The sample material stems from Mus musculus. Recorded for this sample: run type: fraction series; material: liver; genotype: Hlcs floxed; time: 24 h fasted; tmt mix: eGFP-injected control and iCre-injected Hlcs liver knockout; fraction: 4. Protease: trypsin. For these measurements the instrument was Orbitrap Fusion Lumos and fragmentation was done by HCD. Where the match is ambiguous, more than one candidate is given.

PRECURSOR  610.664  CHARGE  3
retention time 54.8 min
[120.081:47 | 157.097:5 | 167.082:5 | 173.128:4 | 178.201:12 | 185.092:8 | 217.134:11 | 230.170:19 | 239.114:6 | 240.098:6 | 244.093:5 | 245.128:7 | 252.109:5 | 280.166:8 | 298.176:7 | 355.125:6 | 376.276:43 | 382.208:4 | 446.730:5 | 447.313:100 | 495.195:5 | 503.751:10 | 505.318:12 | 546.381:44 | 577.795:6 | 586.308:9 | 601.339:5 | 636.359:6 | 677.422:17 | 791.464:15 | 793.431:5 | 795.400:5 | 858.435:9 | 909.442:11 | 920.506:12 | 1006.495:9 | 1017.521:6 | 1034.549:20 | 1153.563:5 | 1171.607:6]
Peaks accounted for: 120.081 F immonium, 157.097 internal PS-CO, 167.082 internal PS-H2O, 185.092 internal PS, 217.134 a2, 230.170 whole tag, 239.114 internal TH, 244.093 internal NE, 245.128 b2, 252.109 internal HN, 280.166 internal PSL-H2O, 298.176 internal PSL, 376.276 y1, 447.313 y2, 495.195 internal HNEN, 546.381 y3, 577.795 y8-NH3(2+), 586.308 y8(2+), 677.422 y4, 791.464 y5, 793.431 y12(2+), 920.506 y6, 1017.521 y7-NH3, 1034.549 y7, 1153.563 b10, 1171.607 y8
Rank 1: FPSLLTHNENMVAK(+229.16)
Reliability: confident, 99%
PTMs: a TMT 6/10/11-plex tag on K14
Chemical formula: C79[13C]4H133N20[15N]O23S
Calculated mass: 1828.9708 Da
Intensity explained: 80%
Bond coverage: 9 of 13
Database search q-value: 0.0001
Protein match: Large ribosomal subunit protein uL1 (Rpl10a, P53026)
Location: 134-147
Protein's organism: Mus musculus
Observed mass: 1828.970 Da
Stretches of unproven order: F1-P2, S3-T6